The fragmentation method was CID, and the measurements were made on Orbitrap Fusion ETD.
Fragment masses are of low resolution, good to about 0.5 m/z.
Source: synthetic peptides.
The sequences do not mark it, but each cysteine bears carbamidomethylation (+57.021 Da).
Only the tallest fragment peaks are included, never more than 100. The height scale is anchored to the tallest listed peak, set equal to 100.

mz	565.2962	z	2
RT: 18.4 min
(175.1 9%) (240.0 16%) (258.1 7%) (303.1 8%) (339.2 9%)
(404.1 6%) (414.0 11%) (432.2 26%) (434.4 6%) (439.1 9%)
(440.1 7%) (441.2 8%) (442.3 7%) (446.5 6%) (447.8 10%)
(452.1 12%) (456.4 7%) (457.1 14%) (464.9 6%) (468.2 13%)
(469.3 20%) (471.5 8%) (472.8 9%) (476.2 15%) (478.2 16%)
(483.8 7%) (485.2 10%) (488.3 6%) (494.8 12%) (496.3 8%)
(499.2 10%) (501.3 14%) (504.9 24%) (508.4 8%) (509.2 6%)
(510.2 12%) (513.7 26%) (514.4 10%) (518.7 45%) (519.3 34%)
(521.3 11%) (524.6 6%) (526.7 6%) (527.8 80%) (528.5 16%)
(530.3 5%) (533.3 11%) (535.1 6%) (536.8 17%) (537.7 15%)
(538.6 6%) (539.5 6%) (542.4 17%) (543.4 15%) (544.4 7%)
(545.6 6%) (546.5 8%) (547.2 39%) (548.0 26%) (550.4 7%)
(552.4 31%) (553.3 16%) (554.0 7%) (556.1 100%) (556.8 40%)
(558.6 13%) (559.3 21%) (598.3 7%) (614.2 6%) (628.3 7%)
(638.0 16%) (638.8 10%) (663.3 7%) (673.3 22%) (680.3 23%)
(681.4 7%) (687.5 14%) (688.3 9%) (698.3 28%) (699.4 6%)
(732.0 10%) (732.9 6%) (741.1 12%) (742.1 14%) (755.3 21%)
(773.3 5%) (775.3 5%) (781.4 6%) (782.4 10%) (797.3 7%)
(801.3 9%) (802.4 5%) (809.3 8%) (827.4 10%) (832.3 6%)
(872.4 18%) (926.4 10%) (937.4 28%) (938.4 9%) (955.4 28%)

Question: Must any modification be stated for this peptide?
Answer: None to report.

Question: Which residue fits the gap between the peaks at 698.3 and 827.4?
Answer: The peaks are 129.1 apart, matching glutamate (E) with residue mass 129.0.

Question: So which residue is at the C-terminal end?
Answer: It is glycine (G).

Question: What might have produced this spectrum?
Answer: EKAQLQEQVG
ID confidence: almost certain, 99%

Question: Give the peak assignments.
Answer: prec-H2O++ (556.1) | b(9)++ (527.8) | b(6) (698.3) | b(8) (955.4) | b(8)-H2O (937.4) | y(4) (432.2) | b(6)-H2O (680.3) | y(6) (673.3) | y(8) (872.4) | b(2)-H2O (240.0) | b(4) (457.1) | b(7) (827.4) | y(2) (175.1) | b(4)-H2O (439.1) | y(7) (801.3) | b(7)-H2O (809.3) | y(3) (303.1) | b(2) (258.1) | b(6) iso1 (699.4) | y(7) iso1 (802.4)

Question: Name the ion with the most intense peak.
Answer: At m/z 556.1: prec-H2O++, corresponding to the whole peptide after loss of water.

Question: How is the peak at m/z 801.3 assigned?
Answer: m/z 801.3 is labelled y(7), which refers to the last 7 residues (QLQEQVG), charge 1+.

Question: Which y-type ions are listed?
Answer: y2, y3, y4, y6, y7 and y8.

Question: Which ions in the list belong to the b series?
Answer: b2, b4, b6, b7, b8 and b9.